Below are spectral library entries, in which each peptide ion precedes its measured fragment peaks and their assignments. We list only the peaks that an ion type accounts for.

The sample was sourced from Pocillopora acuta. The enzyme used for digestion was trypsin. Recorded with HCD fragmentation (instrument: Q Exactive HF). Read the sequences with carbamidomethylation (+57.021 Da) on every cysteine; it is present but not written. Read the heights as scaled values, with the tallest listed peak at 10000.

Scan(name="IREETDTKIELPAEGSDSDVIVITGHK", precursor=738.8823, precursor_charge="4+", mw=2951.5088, mz=[215.139, 442.242, 555.327, 608.315, 654.397, 664.856, 720.350, 744.351, 748.898, 767.486, 812.912, 813.418, 845.411, 934.455, 973.489, 986.480, 1043.992, 1093.532, 1141.537, 1215.610, 1328.700], intensity=[2662, 3916, 6664, 3508, 10000, 4351, 5141, 5531, 2882, 7172, 4179, 6321, 3836, 2101, 4740, 2578, 9519, 3340, 2088, 2641, 3792], assignment=["internal IT", "y4", "y5", "b10(2+)", "y6", "b11(2+)", "y14-NH3(2+)", "b6", "b13(2+)", "y7", "y16(2+)", "b14(2+)", "b7", "b17-NH3(2+)", "b8", "b18(2+)", "b19(2+)", "b20(2+)", "b21-NH3(2+)", "b10", "b11"])
How sure: secure, 99%

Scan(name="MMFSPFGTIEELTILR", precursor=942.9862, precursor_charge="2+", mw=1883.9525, mz=[175.119, 197.129, 199.180, 215.139, 217.135, 227.175, 235.089, 245.129, 263.088, 288.203, 410.154, 502.334, 615.419, 694.895, 738.400, 744.470, 873.507, 986.592, 1087.637, 1144.657, 1291.726, 1388.779, 1475.806, 1622.870], intensity=[1941, 814, 1114, 903, 1490, 1388, 2449, 1044, 4678, 1021, 1536, 832, 861, 2324, 840, 1032, 2766, 2253, 1560, 4861, 2314, 10000, 2644, 1625], assignment=["y1", "internal TI-H2O", "internal IL-CO", "internal TI", "internal PF-CO", "internal IL", "a2", "internal PF", "b2", "y2", "b3", "y4", "y5", "y12(2+)", "y13(2+)", "y6", "y7", "y8", "y9", "y10", "y11", "y12", "y13", "y14"])
How sure: secure, 99%

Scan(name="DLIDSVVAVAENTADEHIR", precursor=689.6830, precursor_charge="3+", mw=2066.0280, mz=[143.118, 171.113, 175.119, 187.108, 199.180, 201.087, 201.123, 227.176, 229.118, 242.149, 270.182, 284.124, 286.177, 288.203, 298.141, 302.133, 316.152, 342.204, 357.213, 401.204, 425.261, 554.305, 578.272, 578.777, 663.329, 669.331, 712.863, 740.367, 841.411, 863.420, 955.460, 1066.494, 1067.492, 1084.500, 1138.515, 1155.538, 1254.606, 1325.646, 1424.712], intensity=[940, 1571, 1678, 833, 775, 559, 10000, 589, 5410, 809, 864, 1246, 646, 842, 971, 1436, 568, 805, 720, 872, 931, 1503, 784, 789, 628, 1257, 702, 1643, 1600, 558, 2708, 619, 771, 2554, 956, 6460, 2593, 2949, 899], assignment=["internal VA-CO", "internal VA", "y1", "internal SV", "internal LI-CO", "internal AE", "a2", "internal LI", "b2", "internal AVA", "internal VVA", "internal DSV-H2O", "internal SVV", "y2", "internal IDS-H2O", "internal DSV", "internal IDS", "b3", "internal SVVA", "internal DSVV", "y3", "y4", "y10(2+)", "y10(2+) isotope", "y12(2+)", "y5", "y13(2+)", "y6", "y7", "y16(2+)", "y8", "y9-H2O", "y9-H2O isotope", "y9", "y10-NH3", "y10", "y11", "y12", "y13"])
How sure: secure, 99%

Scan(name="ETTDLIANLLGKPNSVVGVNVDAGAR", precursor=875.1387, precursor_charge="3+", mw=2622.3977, mz=[186.088, 186.123, 212.103, 213.087, 228.134, 299.170, 299.208, 314.133, 330.165, 374.214, 412.253, 429.161, 447.171, 489.242, 532.261, 542.244, 560.255, 588.313, 655.328, 673.345, 677.856, 702.353, 726.368, 741.906, 770.418, 801.422, 826.956, 858.441, 883.496, 939.491, 940.510, 953.490, 957.511, 967.528, 971.503, 976.042, 1032.583, 1056.582, 1143.613, 1257.647, 1337.679, 1354.707, 1539.833], intensity=[650, 1462, 833, 779, 771, 2424, 688, 640, 819, 3459, 1027, 3145, 1425, 1134, 1089, 2357, 2053, 692, 1212, 720, 1150, 2964, 676, 1137, 1681, 1332, 1604, 8408, 805, 2294, 2520, 1082, 6675, 786, 1040, 4172, 2053, 1145, 1229, 591, 611, 10000, 1622], assignment=["internal AN", "internal GK", "internal PN", "b2-H2O", "internal NL", "internal IAN", "internal LGK", "b3-H2O", "internal TDL", "y4", "internal LIAN", "b4-H2O", "b4", "y5", "a5", "b5-H2O", "b5", "y6", "b6-H2O", "b6", "y14(2+)", "y7", "b7-H2O", "y15(2+)", "y16(2+)", "y8", "y17(2+)", "y9", "b17(2+)", "y10-H2O", "y19(2+)", "b9-H2O", "y10", "y20-NH3(2+)", "b9", "y20(2+)", "y21(2+)", "y11", "y12", "y13", "y14-NH3", "y14", "y16"])
How sure: secure, 99%